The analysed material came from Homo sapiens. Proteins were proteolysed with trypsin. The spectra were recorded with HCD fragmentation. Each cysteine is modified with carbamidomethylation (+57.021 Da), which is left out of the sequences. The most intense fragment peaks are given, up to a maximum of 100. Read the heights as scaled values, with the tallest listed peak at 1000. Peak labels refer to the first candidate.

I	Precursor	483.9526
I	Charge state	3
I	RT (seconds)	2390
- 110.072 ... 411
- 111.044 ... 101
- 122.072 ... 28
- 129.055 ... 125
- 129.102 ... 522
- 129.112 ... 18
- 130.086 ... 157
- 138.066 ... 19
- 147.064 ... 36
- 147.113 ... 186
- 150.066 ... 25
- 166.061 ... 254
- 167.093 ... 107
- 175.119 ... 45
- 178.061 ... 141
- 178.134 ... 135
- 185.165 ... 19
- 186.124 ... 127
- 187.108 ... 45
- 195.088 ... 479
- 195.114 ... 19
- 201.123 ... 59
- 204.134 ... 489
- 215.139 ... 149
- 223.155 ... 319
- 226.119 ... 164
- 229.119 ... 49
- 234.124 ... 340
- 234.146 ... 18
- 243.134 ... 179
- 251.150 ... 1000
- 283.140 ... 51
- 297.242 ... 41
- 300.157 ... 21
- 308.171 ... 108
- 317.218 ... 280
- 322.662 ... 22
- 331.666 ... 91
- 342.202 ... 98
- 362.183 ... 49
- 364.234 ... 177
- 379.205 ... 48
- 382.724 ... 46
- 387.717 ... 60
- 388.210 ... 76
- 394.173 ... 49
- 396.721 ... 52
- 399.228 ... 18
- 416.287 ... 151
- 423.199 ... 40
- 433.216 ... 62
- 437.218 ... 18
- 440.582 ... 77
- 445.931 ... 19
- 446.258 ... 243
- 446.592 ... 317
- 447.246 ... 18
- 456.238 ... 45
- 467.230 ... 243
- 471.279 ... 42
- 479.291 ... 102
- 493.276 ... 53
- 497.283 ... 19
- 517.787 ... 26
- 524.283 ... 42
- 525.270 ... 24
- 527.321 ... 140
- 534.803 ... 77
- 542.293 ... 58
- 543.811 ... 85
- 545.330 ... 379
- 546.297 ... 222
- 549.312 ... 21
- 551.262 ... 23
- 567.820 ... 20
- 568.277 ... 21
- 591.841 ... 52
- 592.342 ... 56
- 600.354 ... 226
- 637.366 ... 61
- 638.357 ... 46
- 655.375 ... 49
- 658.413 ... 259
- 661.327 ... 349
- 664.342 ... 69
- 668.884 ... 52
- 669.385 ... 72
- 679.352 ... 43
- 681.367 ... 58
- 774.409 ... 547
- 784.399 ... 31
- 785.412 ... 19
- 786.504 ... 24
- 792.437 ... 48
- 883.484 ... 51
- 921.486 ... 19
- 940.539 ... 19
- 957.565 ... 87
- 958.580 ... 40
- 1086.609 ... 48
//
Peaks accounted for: {"y1 +K": 147.113, "y2 +G": 204.134, "y3 +L": 317.218, "y4 +V": 416.287, "y5 +Q(+0.98)": 545.330, "y6 +L": 658.413, "y7 +K": 786.504, "y9 +GN": 957.565, "y9^2": 479.291, "y10 +E": 1086.609, "y10^2": 543.811, "y11^2 +L": 600.354, "y12^2 +H": 668.884, "y12^3": 446.258, "b2 +LH": 251.150, "b3 +L": 364.234, "b4 +E": 493.276, "b6 +GN": 664.342, "b7 +K": 792.437, "b7^2": 396.721, "b9^2 +LQ(+0.98)": 517.787, "y1-18": 129.102, "y1-17": 130.086, "y2-18": 186.124, "y2-17": 187.108, "y9-17": 940.539, "y10-18^2": 534.803, "y11-17^2": 591.841, "b7-18^2": 387.717, "b7-17^2": 388.210, "a2": 223.155, "internal Q(+0.98)V-28": 201.123, "internal LE-28": 215.139, "internal Q(+0.98)V": 229.119, "internal LE": 243.134, "internal LEG": 300.157, "internal LQ(+0.98)V": 342.202, "imm. H": 110.072, "y12^3 13C": 446.592, "y11-17^2 13C": 592.342, "y12^2 13C": 669.385}
Top candidate: LHLEGNKLQ(+0.98)VLGK (very high, 99%)
Modified residues: deamidation on Q9
Mass error: +0.6 ppm
Protein match: Leucine-rich alpha-2-glycoprotein (LRG1, P02750)
Residues: 217-229